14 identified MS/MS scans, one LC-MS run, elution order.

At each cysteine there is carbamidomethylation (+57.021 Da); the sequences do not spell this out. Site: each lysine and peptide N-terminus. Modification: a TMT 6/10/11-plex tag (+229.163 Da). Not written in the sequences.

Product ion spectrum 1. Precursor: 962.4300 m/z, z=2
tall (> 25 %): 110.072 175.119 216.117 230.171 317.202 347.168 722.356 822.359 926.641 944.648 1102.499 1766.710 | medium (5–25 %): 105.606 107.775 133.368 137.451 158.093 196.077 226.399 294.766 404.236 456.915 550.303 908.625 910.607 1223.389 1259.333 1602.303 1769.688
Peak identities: y(1) (175.119), y(3) (347.168), y(8) (822.359), b(1) (317.202), b(2) (404.236), b(6) (722.356), b(9) (1102.499), y(1)-NH3 (158.093), H immonium (110.072), whole tag (230.171)
First choice: SSSSGSHQDSATSEGDR (confidence 0.90)
Modified residues: only the fixed ones; Elemental formula: C70[13C]4H119N24[15N]O35; Calculated monoisotopic mass: 1922.8405 Da; Source protein: CDKN2A-interacting protein (Cdkn2aip, Q8BI72); Precursor neutral mass: 1922.845 Da

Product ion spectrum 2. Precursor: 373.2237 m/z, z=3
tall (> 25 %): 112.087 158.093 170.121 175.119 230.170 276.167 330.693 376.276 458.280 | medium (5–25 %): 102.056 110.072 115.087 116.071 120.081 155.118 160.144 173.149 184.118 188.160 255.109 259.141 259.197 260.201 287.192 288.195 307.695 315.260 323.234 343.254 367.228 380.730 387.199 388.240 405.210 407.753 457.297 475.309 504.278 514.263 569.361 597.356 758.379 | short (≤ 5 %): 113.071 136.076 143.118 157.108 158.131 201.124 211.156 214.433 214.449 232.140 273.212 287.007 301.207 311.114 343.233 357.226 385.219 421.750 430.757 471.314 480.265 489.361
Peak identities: y(1) (175.119), y(2) (276.167), y(3) (405.210), y(4) (504.278), y(5)²⁺ (330.693), b(1) (343.254), b(2) (458.280), b(3)²⁺ (307.695), b(4)²⁺ (357.226), b(5)²⁺ (421.750), y(1)-H2O (157.108), y(1)-NH3 (158.093), y(2)-NH3 (259.141), y(3)-H2O (387.199), y(6)-NH3 (758.379), b(3)-NH3 (597.356), a(1) (315.260), internal-RVE (385.219), E immonium (102.056), R-NH3 immonium (112.087), whole tag (230.170)
First choice: IDRVETR (confidence 0.99)
Modified residues: only the fixed ones; Elemental formula: C44[13C]4H85N14[15N]O15; Calculated monoisotopic mass: 1116.6454 Da; Source protein: Cytoplasmic dynein 1 heavy chain 1 (Dync1h1, Q9JHU4); Precursor neutral mass: 1116.649 Da

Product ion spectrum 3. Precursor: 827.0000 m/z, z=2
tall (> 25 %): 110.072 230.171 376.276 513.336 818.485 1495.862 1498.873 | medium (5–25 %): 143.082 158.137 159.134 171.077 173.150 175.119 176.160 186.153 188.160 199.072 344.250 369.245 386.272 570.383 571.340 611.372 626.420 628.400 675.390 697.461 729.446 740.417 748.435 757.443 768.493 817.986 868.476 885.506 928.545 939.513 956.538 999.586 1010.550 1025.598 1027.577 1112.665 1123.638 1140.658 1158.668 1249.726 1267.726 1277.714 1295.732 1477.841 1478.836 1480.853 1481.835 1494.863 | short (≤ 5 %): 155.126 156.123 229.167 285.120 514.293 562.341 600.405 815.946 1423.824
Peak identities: y(1) (376.276), y(2) (513.336), y(3) (626.420), y(4) (697.461), y(5) (768.493), y(7) (1025.598), y(9) (1267.726), b(1) (386.272), b(3) (628.400), b(4) (757.443), b(5) (885.506), b(6) (956.538), b(7) (1027.577), b(7)²⁺ (514.293), b(8) (1140.658), b(9) (1277.714), b(3)-NH3 (611.372), b(4)-NH3 (740.417), b(5)-NH3 (868.476), b(6)-NH3 (939.513), b(7)-NH3 (1010.550), b(8)-NH3 (1123.638), a(3) (600.405), a(4) (729.446), a(6) (928.545), a(7) (999.586), a(8) (1112.665), a(9) (1249.726), parent-H2O²⁺ (817.986), parent-NH3²⁺ (818.485), internal-AA (143.082), H immonium (110.072), whole tag (230.171)
First choice: RLEEQAALHK (confidence 0.99)
Modified residues: only the fixed ones; Elemental formula: C67[13C]8H127N19[15N]2O20; Calculated monoisotopic mass: 1651.9775 Da; Source protein: Plectin (Plec, Q9QXS1); Precursor neutral mass: 1651.985 Da

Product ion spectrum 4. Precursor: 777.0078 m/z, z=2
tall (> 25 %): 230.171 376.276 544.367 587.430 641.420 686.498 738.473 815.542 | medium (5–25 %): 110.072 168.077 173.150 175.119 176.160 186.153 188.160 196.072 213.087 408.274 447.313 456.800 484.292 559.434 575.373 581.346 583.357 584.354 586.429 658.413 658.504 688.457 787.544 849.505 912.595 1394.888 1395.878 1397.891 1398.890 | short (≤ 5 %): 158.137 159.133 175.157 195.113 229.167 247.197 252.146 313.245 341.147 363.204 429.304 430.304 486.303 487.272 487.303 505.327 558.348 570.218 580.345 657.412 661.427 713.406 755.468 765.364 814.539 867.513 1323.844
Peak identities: y(1) (376.276), y(2) (447.313), y(3) (544.367), y(4) (641.420), y(5) (738.473), y(6) (867.513), b(1) (587.430), b(2) (686.498), b(3) (815.542), b(4) (912.595), b(4)²⁺ (456.800), b(5)²⁺ (505.327), y(2)-H2O (429.304), y(6)-H2O (849.505), a(1) (559.434), a(2) (658.504), a(3) (787.544), internal-PP (195.113), internal-PPPA (363.204), whole tag (230.171)
First choice: KVEPPPAK (confidence 0.99)
Modified residues: only the fixed ones; Elemental formula: C64[13C]12H128N13[15N]3O17; Calculated monoisotopic mass: 1551.9957 Da; Precursor neutral mass: 1552.001 Da

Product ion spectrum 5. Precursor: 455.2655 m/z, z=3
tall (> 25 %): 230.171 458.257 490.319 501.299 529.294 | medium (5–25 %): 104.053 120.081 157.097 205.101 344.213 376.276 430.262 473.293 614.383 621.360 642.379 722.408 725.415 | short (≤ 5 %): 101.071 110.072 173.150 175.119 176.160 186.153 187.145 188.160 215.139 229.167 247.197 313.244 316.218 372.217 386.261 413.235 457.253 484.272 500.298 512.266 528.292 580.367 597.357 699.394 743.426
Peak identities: y(1) (376.276), y(2) (490.319), y(3) (621.360), y(4) (722.408), b(1) (344.213), b(2) (458.257), b(3) (529.294), b(4) (642.379), b(5) (743.426), y(2)-NH3 (473.293), b(3)-NH3 (512.266), b(5)-H2O (725.415), a(1) (316.218), a(2) (430.262), a(3) (501.299), a(4) (614.383), internal-IT-CO (187.145), internal-IT (215.139), M immonium (104.053), whole tag (230.171)
First choice: NNAITMNK (confidence 0.99)
Modified residues: only the fixed ones; Elemental formula: C52[13C]8H104N14[15N]2O17S; Calculated monoisotopic mass: 1362.7695 Da; Source protein: Nebulin (Neb, A0A571BF58); Precursor neutral mass: 1362.775 Da

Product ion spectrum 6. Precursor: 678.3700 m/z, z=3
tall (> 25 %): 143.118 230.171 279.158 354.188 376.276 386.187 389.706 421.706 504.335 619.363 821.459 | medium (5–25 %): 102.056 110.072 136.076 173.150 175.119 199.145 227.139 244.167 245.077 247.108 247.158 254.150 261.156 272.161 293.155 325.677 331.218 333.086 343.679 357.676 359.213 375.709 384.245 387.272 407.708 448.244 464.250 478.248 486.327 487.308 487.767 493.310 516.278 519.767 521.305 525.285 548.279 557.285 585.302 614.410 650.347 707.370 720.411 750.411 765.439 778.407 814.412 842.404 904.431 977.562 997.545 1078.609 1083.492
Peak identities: y(1) (376.276), y(2) (504.335), y(3) (619.363), y(4) (720.411), y(5) (821.459), b(2) (448.244), b(3) (585.302), b(3)²⁺ (293.155), b(4)²⁺ (357.676), b(5)²⁺ (386.187), b(6) (842.404), b(6)²⁺ (421.706), b(7)²⁺ (478.248), b(9)²⁺ (557.285), y(2)-H2O (486.327), y(2)-NH3 (487.308), b(2)-CH4SO (384.245), b(3)-CH4SO (521.305), b(4)-CH4SO (650.347), b(5)-CH4SO (707.370), b(6)-CH4SO (778.407), b(8)-H2O²⁺ (519.767), b(9)-H2O²⁺ (548.279), a(6) (814.412), internal-LTG-H2O (254.150), internal-LTG (272.161), E immonium (102.056), H immonium (110.072), whole tag (230.171)
First choice: M[+15.9949]AHEGALTGVTTDQK (confidence 0.90)
Modified residues: oxidation on M1; Elemental formula: C80[13C]8H147N21[15N]2O29S; Calculated monoisotopic mass: 2032.0665 Da; Source protein: Titin (Ttn, A2ASS6); Precursor neutral mass: 2032.088 Da

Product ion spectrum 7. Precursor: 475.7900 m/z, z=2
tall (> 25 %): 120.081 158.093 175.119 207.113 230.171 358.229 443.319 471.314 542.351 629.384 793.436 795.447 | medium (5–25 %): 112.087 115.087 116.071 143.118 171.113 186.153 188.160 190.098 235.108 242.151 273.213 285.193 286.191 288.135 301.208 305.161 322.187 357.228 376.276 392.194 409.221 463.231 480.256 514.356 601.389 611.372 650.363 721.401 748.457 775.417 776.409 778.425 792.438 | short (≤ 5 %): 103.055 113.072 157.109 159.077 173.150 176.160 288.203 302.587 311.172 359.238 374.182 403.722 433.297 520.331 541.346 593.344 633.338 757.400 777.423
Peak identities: y(1) (175.119), y(2) (322.187), y(3) (409.221), y(4) (480.256), y(5) (593.344), y(6) (650.363), b(1) (301.208), b(2) (358.229), b(3) (471.314), b(4) (542.351), b(5) (629.384), y(1)-H2O (157.109), y(1)-NH3 (158.093), y(2)-NH3 (305.161), y(3)-NH3 (392.194), y(4)-NH3 (463.231), y(6)-NH3 (633.338), b(5)-H2O (611.372), a(1) (273.213), a(3) (443.319), a(4) (514.356), a(5) (601.389), internal-GL-CO (143.118), internal-AS (159.077), internal-GL (171.113), internal-SF-CO (207.113), internal-SF (235.108), internal-GLA (242.151), R-NH3 immonium (112.087), F immonium (120.081), whole tag (230.171)
First choice: AGLASFR (confidence 0.90)
Modified residues: only the fixed ones; Elemental formula: C40[13C]4H72N11[15N]O11; Calculated monoisotopic mass: 949.5548 Da; Source protein: Obscurin (Obscn, A2AAJ9); Precursor neutral mass: 949.565 Da

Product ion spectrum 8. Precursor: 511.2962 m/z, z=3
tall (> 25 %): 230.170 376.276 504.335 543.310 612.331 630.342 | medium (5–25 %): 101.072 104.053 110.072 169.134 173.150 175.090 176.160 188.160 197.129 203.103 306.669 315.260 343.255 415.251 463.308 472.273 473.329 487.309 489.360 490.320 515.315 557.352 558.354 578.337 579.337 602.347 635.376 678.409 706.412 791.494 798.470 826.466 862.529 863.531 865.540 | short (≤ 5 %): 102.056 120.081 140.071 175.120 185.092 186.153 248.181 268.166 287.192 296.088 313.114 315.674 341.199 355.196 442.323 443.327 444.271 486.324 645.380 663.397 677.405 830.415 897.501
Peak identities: y(1) (376.276), y(2) (504.335), y(3) (635.376), y(4) (706.412), b(1) (287.192), b(2) (415.251), b(3) (472.273), b(4) (543.310), b(5) (630.342), b(7) (826.466), b(8) (897.501), y(2)-H2O (486.324), y(2)-NH3 (487.309), b(5)-H2O (612.331), a(4) (515.315), a(5) (602.347), a(7) (798.470), internal-PV-CO (169.134), internal-SP (185.092), internal-PV (197.129), internal-PVA (268.166), internal-ASPV (355.196), Q immonium (101.072), M immonium (104.053), whole tag (230.170)
First choice: GQGASPVAMQK (confidence 0.99)
Modified residues: only the fixed ones; Elemental formula: C60[13C]8H116N16[15N]2O19S; Calculated monoisotopic mass: 1530.8594 Da; Source protein: Vinculin (Vcl, Q64727); Precursor neutral mass: 1530.867 Da

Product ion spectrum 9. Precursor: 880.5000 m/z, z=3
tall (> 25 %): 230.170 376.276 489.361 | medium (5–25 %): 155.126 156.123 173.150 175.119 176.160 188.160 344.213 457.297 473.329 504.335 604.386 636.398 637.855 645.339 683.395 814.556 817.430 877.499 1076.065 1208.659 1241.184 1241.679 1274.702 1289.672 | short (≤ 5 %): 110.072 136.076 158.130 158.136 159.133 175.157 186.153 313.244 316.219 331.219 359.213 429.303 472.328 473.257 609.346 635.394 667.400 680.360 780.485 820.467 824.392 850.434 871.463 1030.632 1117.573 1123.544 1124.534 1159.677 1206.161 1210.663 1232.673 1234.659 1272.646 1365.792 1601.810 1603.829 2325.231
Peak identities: y(1) (376.276), y(2) (489.361), y(3) (604.386), y(5) (820.467), y(8) (1365.792), y(8)²⁺ (683.395), b(1) (344.213), b(2) (457.297), b(3) (814.556), b(5) (1030.632), b(6) (1159.677), b(7) (1274.702), b(7)²⁺ (637.855), b(13)²⁺ (1076.065), a(1) (316.219), a(2) (429.303), whole tag (230.170)
First choice: NLKSEEDMKGSEDLK (confidence 0.99)
Modified residues: only the fixed ones; Elemental formula: C102[13C]16H199N23[15N]4O37S; Calculated monoisotopic mass: 2638.4659 Da; Source protein: Myoglobin (Mb, P04247); Precursor neutral mass: 2638.478 Da

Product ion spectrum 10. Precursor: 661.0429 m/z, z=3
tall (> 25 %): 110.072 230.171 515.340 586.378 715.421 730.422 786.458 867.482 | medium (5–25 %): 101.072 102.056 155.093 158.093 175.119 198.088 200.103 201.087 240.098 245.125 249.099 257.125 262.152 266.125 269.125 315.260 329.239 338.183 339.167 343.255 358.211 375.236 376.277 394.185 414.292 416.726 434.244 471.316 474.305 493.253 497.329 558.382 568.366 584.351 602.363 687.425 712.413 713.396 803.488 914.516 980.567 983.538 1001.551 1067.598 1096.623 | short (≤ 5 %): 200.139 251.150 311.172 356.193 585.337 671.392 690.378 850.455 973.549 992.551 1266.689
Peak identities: y(1) (175.119), y(2) (262.152), y(3) (375.236), y(4) (474.305), y(5) (602.363), y(6) (730.422), y(7) (867.482), y(7)²⁺ (434.244), y(8) (980.567), y(9) (1067.598), y(11) (1266.689), b(1) (343.255), b(2) (414.292), b(3) (515.340), b(4) (586.378), b(5) (715.421), b(6) (786.458), b(7) (914.516), b(8) (1001.551), b(11)²⁺ (690.378), y(1)-NH3 (158.093), y(2)-NH3 (245.125), y(3)-NH3 (358.211), y(5)-H2O (584.351), y(5)-NH3 (585.337), y(6)-H2O (712.413), y(6)-NH3 (713.396), y(7)-NH3 (850.455), b(3)-H2O (497.329), b(4)-H2O (568.366), b(8)-H2O (983.538), b(9)-H2O (1096.623), a(1) (315.260), a(4) (558.382), a(5) (687.425), a(8) (973.549), internal-AQ (200.103), internal-AE (201.087), internal-LH (251.150), internal-QQ (257.125), internal-HQ (266.125), internal-SLH (338.183), internal-QQV (356.193), internal-HQQ (394.185), internal-HQQV (493.253), Q immonium (101.072), E immonium (102.056), H immonium (110.072), whole tag (230.171)
First choice: LATAEAQSLHQQVLSR (confidence 0.99)
Modified residues: only the fixed ones; Elemental formula: C82[13C]4H146N25[15N]O27; Calculated monoisotopic mass: 1980.0955 Da; Source protein: Xin actin-binding repeat-containing protein 1 (Xirp1, O70373); Precursor neutral mass: 1980.107 Da

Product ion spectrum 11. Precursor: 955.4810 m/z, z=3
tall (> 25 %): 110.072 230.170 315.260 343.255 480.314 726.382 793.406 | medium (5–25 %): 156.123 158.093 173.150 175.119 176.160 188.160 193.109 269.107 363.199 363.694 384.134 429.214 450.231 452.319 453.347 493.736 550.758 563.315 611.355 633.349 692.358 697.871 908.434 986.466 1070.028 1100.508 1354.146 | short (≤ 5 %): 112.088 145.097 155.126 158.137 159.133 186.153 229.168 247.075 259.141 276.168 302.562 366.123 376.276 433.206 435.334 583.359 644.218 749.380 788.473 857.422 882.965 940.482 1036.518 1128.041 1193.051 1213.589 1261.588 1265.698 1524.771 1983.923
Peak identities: y(1) (175.119), y(2) (276.168), y(3) (363.199), y(4) (450.231), y(5) (563.315), y(6) (692.358), y(7) (793.406), y(8) (908.434), y(9) (1265.698), y(9)²⁺ (633.349), y(10)²⁺ (697.871), y(13)²⁺ (882.965), y(16)²⁺ (1070.028), y(18)²⁺ (1193.051), y(19)²⁺ (1261.588), b(1) (343.255), b(2) (480.314), b(3) (611.355), b(4) (726.382), b(4)²⁺ (363.694), b(5) (857.422), b(5)²⁺ (429.214), b(6) (986.466), b(6)²⁺ (493.736), b(7) (1100.508), b(7)²⁺ (550.758), b(8) (1213.589), b(13)²⁺ (1036.518), y(1)-NH3 (158.093), y(2)-NH3 (259.141), y(4)-NH3 (433.206), a(1) (315.260), a(2) (452.319), a(3) (583.359), internal-MD (247.075), internal-HM (269.107), internal-HMD (384.134), H immonium (110.072), R-NH3 immonium (112.088), whole tag (230.170)
First choice: LHMDMENLQEEKDTEISSTR (confidence 0.99)
Modified residues: only the fixed ones; Elemental formula: C113[13C]8H200N30[15N]2O43S2; Calculated monoisotopic mass: 2863.4098 Da; Source protein: Sarcolemmal membrane-associated protein (Slmap, Q3URD3); Precursor neutral mass: 2863.421 Da

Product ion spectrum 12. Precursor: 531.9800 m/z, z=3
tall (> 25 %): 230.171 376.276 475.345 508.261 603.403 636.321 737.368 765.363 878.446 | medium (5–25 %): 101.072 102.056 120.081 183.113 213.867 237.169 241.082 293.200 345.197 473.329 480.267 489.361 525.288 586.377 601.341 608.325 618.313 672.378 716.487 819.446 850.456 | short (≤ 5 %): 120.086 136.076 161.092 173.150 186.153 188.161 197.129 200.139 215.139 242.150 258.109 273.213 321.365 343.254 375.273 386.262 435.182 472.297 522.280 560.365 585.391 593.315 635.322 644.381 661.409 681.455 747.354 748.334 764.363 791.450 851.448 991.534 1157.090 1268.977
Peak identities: y(1) (376.276), y(2) (475.345), y(3) (603.403), y(4) (716.487), b(1) (345.197), b(2) (508.261), b(3) (636.321), b(4) (765.363), b(5) (878.446), b(6) (991.534), y(3)-H2O (585.391), y(3)-NH3 (586.377), b(3)-H2O (618.313), b(4)-H2O (747.354), b(4)-NH3 (748.334), a(2) (480.267), a(3) (608.325), a(4) (737.368), a(5) (850.456), internal-LQ (242.150), internal-QE (258.109), Q immonium (101.072), E immonium (102.056), Y immonium (136.076), whole tag (230.171)
First choice: DYQELLQVK (confidence 0.99)
Modified residues: only the fixed ones; Elemental formula: C67[13C]8H122N14[15N]2O21; Calculated monoisotopic mass: 1592.9180 Da; Source protein: Synemin (Synm, Q70IV5); Precursor neutral mass: 1592.918 Da

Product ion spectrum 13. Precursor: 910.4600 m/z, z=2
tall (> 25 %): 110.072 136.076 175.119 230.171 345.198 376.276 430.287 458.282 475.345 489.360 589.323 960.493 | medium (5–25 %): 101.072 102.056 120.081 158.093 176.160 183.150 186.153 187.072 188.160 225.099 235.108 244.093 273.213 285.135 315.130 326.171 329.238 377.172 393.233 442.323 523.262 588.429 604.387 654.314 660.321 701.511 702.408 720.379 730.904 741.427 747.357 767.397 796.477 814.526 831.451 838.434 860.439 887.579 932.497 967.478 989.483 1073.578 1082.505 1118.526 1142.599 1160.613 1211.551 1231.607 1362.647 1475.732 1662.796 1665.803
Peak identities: y(1) (175.119), y(4) (523.262), y(5) (660.321), y(6) (747.357), y(7) (860.439), y(8) (989.483), y(9) (1118.526), y(10) (1231.607), y(11) (1362.647), y(12) (1475.732), b(1) (345.198), b(2) (458.282), b(3) (589.323), b(4) (702.408), b(5) (831.451), b(6) (960.493), b(7) (1073.578), b(8) (1160.613), y(1)-NH3 (158.093), b(8)-H2O (1142.599), a(2) (430.287), a(6) (932.497), internal-SH (225.099), internal-FS (235.108), internal-HF (285.135), E immonium (102.056), H immonium (110.072), F immonium (120.081), whole tag (230.171)
First choice: DIMIEELSHFSNR (confidence 0.90)
Modified residues: only the fixed ones; Elemental formula: C76[13C]4H127N20[15N]O25S; Calculated monoisotopic mass: 1818.9137 Da; Source protein: Myozenin-2 (Myoz2, Q9JJW5); Precursor neutral mass: 1818.905 Da
Further peaks fit a co-eluting peptide: YTCLAENEAGSQTSVGELIVK/3 at m/z 909.82, with y(1) (376.276), y(2) (475.345), y(3) (588.429), b(3) (654.314), y(4) (701.511), b(4) (767.397), b(5) (838.434), y(6) (887.579), b(6) (967.478)

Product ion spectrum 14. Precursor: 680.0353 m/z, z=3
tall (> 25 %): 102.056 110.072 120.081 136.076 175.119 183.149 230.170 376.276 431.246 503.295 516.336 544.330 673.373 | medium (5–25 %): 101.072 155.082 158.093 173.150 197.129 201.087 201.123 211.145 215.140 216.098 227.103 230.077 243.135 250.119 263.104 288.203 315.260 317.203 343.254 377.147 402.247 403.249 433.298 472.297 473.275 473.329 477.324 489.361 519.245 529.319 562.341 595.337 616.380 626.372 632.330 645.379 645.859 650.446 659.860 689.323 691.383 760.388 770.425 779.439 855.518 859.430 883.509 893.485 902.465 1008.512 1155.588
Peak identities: y(1) (175.119), y(2) (288.203), y(3) (402.247), y(4) (503.295), y(5) (616.380), y(6) (779.439), y(7) (893.485), y(8) (1008.512), y(9) (1155.588), b(1) (317.203), b(2) (431.246), b(3) (544.330), b(4) (673.373), b(5) (770.425), b(6) (883.509), y(1)-NH3 (158.093), a(2) (403.249), a(3) (516.336), a(4) (645.379), a(6) (855.518), internal-PL-CO (183.149), internal-IT-H2O (197.129), internal-PL (211.145), internal-IT (215.140), internal-TN (216.098), internal-EP (227.103), internal-DN (230.077), internal-LE (243.135), internal-FD (263.104), internal-FDN (377.147), E immonium (102.056), F immonium (120.081), Y immonium (136.076), whole tag (230.170)
First choice: SNLEPLFDNYITNLR (confidence 0.99)
Modified residues: only the fixed ones; Elemental formula: C89[13C]4H145N22[15N]O28; Calculated monoisotopic mass: 2037.0734 Da; Source protein: Keratin, type II cuticular Hb4 (Krt84, Q99M73); Precursor neutral mass: 2037.084 Da

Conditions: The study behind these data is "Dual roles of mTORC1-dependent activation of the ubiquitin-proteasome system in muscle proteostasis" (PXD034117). The sample material stems from Mus musculus. Digestion was done with trypsin. Spectra from Q Exactive HF.